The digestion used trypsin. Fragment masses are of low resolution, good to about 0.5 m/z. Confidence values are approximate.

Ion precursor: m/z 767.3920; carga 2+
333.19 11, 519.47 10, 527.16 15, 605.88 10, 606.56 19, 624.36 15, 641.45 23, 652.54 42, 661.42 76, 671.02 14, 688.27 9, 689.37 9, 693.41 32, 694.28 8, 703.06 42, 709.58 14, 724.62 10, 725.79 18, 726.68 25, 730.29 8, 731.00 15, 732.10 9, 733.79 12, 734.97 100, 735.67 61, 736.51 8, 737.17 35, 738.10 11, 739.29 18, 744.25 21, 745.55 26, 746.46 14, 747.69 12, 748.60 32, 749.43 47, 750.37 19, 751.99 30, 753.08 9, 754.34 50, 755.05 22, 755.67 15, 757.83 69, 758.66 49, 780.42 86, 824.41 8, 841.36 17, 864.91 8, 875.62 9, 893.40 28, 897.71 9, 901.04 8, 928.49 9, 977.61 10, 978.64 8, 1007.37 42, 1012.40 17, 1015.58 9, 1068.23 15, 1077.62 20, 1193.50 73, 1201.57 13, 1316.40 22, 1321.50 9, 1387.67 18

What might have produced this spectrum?
* VLQWNISSSWDAK: 99%

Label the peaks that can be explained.
780.42 y7
661.42 y11++
1193.50 y10
754.34 b6
1007.37 y9
693.41 y6
893.40 y8
641.45 b5
1316.40 b11
1387.67 b12
841.36 b7
624.36 b5-NH3
527.16 b4
1201.57 b10
333.19 y3
928.49 b8
1321.50 y11
1015.58 b9
694.28 y6 M+1
824.41 b7-NH3

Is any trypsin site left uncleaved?
Missed sites: 0.

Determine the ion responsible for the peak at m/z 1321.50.
m/z 1321.50 represents y11, namely the last 11 residues (QWNISSSWDAK), charge 1+.